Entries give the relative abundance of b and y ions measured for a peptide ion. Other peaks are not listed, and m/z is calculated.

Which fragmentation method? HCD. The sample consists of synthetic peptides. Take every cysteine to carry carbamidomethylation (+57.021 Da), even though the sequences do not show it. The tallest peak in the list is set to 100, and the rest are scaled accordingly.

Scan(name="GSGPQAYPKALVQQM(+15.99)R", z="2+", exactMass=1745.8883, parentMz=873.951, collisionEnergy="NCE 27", mzs=np.array([498.231, 661.294, 773.414, 801.925, 1086.609, 1249.672]), intensities=np.array([10, 30, 20, 20, 100, 30]), ann=["b_6", "b_7", "y_13++", "y_14++", "y_9", "y_10"])

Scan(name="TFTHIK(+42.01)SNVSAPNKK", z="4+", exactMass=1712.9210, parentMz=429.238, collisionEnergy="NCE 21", mzs=np.array([147.113, 243.655, 249.123, 275.208, 279.174, 322.690, 372.224, 385.713, 386.536, 409.907, 429.229, 455.593, 472.762, 486.303, 489.276, 523.279, 535.785, 538.298, 557.341, 557.814, 579.301, 614.356, 644.373, 743.441, 770.420, 857.452, 971.495]), intensities=np.array([3, 13, 8, 1, 3, 5, 1, 1, 3, 2, 100, 5, 3, 36, 70, 3, 8, 34, 11, 3, 4, 7, 26, 1, 1, 2, 4]), ann=["y_1", "y_4++", "b_2", "y_2", "y_5++", "y_6++", "y_7++", "b_6++", "b_10+++", "y_11+++", "b_7++", "y_12+++", "y_9++", "y_4", "y_13+++", "b_14+++", "b_9++", "y_14+++", "y_5", "y_10++", "b_10++", "y_11++", "y_6", "y_7", "b_6", "b_7", "b_8"])

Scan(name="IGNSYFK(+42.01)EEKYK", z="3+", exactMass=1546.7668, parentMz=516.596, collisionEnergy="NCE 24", mzs=np.array([147.113, 171.113, 285.156, 310.176, 438.271, 507.269, 567.314, 588.800, 632.316, 689.338, 696.356, 717.849, 866.462, 1013.530]), intensities=np.array([1, 6, 1, 2, 1, 3, 1, 5, 11, 27, 2, 100, 2, 2]), ann=["y_1", "b_2", "b_3", "y_2", "y_3", "y_7++", "y_4", "y_8++", "y_9++", "y_10++", "y_5", "y_11++", "y_6", "y_7"])

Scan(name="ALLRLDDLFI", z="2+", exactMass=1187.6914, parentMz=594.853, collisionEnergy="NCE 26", mzs=np.array([132.102, 185.128, 279.170, 399.229, 454.314, 455.771, 529.306, 682.425, 797.452, 910.536, 1004.578, 1057.604]), intensities=np.array([16, 1, 26, 3, 2, 4, 2, 4, 26, 100, 3, 42]), ann=["y_1", "b_2", "y_2", "b_7++", "b_4", "b_8++", "b_9++", "b_6", "b_7", "b_8", "y_8", "b_9"])

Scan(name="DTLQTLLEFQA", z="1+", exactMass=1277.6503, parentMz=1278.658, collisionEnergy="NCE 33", mzs=np.array([217.082, 218.114, 330.166, 365.182, 458.225, 494.225, 559.272, 607.309, 672.356, 785.440, 914.483, 1061.551]), intensities=np.array([23, 16, 40, 22, 53, 3, 100, 7, 66, 33, 23, 3]), ann=["b_2", "y_2", "b_3", "y_3", "b_4", "y_4", "b_5", "y_5", "b_6", "b_7", "b_8", "b_9"])

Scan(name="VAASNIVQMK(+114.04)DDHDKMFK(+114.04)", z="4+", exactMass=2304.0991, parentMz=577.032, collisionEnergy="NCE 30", mzs=np.array([131.081, 171.113, 242.150, 261.156, 408.224, 443.225, 460.226, 517.740, 539.265, 556.309, 667.360, 696.322, 712.338, 761.842, 782.387, 825.872, 875.406, 919.445, 931.948, 988.969, 1032.485, 1034.472]), intensities=np.array([7, 57, 12, 54, 31, 22, 5, 6, 30, 37, 15, 16, 8, 50, 18, 46, 100, 10, 17, 10, 12, 10]), ann=["y_1++", "b_2", "b_3", "y_1", "y_2", "b_5", "y_6++", "y_7++", "y_3", "b_6", "y_4", "y_9++", "y_16+++", "y_10++", "y_5", "y_11++", "y_12++", "y_6", "y_13++", "y_14++", "y_15++", "y_7"])